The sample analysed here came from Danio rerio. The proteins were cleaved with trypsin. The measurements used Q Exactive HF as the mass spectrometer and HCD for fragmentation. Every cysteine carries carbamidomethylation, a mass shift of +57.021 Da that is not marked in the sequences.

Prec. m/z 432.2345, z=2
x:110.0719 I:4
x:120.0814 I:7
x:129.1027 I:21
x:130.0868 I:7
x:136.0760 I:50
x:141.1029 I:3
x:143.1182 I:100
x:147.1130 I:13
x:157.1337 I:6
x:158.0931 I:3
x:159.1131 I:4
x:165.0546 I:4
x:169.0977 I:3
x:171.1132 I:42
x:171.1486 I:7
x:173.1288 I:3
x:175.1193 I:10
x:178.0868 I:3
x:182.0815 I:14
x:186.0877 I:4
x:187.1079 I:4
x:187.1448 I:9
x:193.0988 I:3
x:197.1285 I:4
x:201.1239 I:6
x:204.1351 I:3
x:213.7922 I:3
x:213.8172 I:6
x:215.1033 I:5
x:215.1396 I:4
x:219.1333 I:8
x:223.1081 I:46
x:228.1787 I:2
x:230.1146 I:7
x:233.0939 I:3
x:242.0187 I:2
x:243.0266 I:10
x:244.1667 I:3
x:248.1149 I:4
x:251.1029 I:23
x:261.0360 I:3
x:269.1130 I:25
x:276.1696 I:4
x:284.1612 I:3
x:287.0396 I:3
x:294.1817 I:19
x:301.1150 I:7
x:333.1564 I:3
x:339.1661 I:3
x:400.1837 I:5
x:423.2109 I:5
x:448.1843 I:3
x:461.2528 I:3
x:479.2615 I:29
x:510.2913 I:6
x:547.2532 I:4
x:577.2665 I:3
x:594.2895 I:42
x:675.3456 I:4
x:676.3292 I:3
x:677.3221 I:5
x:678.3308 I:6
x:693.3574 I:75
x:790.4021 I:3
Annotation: y1 +K (147.11), y2 +F (294.18), y4 +GQ (479.26), y5 +D (594.29), y6 +V (693.36), b2 +AV (171.11), y1-H2O (129.10), y1-NH3 (130.09), y2-H2O (276.17), y4-H2O (461.25), y5-NH3 (577.27), y6-H2O (675.35), y6-NH3 (676.33), a2 (143.12), int. GQ-CO (158.09), int. GQ (186.09), int. VD-CO (187.11), int. VD (215.10), int. DGQ (301.12), int. GQF (333.16), int. VDGQ (400.18), int. DGQF (448.18), imm F (120.08)
Candidate sequences:
1) AVVDGQFK (prob. 99%)
PTMs: none
Chemical formula: C39H62N10O12
Explained intensity: 55%
Protein: Peroxiredoxin-1 (prdx2, Q6DGJ6)
Observed mass: 862.454 Da
Termini: one end was not made by the enzyme